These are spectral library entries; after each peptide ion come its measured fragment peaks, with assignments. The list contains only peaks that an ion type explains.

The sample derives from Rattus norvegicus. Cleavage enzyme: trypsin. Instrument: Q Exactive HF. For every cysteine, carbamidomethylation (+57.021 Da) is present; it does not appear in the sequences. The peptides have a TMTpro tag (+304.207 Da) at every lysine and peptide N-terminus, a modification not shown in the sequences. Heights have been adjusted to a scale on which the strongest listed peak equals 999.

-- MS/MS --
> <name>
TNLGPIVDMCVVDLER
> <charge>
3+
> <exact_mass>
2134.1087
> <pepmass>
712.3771
|mz|Relative|Ion|
|-----|-----|-----|
|155.0815|48|GP internal|
|175.1189|134|y1|
|183.1491|213|PI-CO internal|
|211.1440|50|PI internal|
|305.2145|79|whole tag|
|406.2620|37|b1|
|417.2458|155|y3|
|425.2395|49|PIVD internal|
|520.3051|269|b2|
|532.2725|84|y4|
|605.3944|171|a3|
|631.3414|142|y5|
|633.3892|224|b3|
|673.3833|41|b4-NH3|
|690.4109|999|b4|
|730.4097|165|y6|
|787.4634|66|b5|
|872.5530|88|a6|
|890.4392|220|y7|
|900.5475|162|b6|
|999.6188|34|b7|
|1021.4809|217|y8|
|1114.6434|80|b8|
|1136.5074|370|y9|
|1235.5763|225|y10|
|1348.6619|46|y11|
|1445.7113|33|y12|
Confidence in the match: very high, 99%